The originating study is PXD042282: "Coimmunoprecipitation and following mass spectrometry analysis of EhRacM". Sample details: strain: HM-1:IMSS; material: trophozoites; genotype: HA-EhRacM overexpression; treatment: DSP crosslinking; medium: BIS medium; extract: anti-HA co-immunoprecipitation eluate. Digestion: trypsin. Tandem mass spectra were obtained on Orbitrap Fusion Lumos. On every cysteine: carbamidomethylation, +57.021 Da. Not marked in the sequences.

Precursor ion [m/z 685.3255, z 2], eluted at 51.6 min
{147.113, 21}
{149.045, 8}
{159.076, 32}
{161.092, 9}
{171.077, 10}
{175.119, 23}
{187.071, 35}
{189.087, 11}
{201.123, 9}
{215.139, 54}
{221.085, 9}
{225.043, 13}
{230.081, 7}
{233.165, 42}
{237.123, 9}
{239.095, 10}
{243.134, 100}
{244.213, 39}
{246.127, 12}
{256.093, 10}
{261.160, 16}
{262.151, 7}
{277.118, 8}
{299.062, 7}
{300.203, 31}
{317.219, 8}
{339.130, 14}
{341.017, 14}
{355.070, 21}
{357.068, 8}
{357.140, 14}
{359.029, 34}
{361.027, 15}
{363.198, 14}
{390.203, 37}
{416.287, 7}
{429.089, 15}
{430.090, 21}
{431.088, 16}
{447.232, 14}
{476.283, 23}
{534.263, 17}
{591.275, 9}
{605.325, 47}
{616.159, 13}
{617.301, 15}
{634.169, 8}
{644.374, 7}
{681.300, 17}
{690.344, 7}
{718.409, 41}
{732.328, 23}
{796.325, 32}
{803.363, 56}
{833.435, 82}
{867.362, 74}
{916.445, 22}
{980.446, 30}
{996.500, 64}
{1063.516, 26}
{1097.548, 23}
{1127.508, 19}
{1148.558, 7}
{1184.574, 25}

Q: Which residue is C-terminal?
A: Arginine, written R.

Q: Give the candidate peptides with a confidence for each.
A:
1) LEFIADM(ox)SGTNR | high

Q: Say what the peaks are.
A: 175.12: y1+; 215.14: a2+; 243.13: b2+; 390.20: b3+; 447.23: y4+; 534.26: y5+; 617.30: y6-CH4SO+; 681.30: y6+; 732.33: y7-CH4SO+; 796.33: y7+; 803.36: y8-CH4SO+; 867.36: y8+; 916.45: y9-CH4SO+; 980.45: b9+; 1063.52: y10-CH4SO+; 1127.51: y10+

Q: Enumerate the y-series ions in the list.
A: y1, y4, y5, y6, y7, y8 and y10.

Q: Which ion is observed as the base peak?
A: Assignment for m/z 243.134: b2+, i.e. the first 2 residues (LE), charge 1+.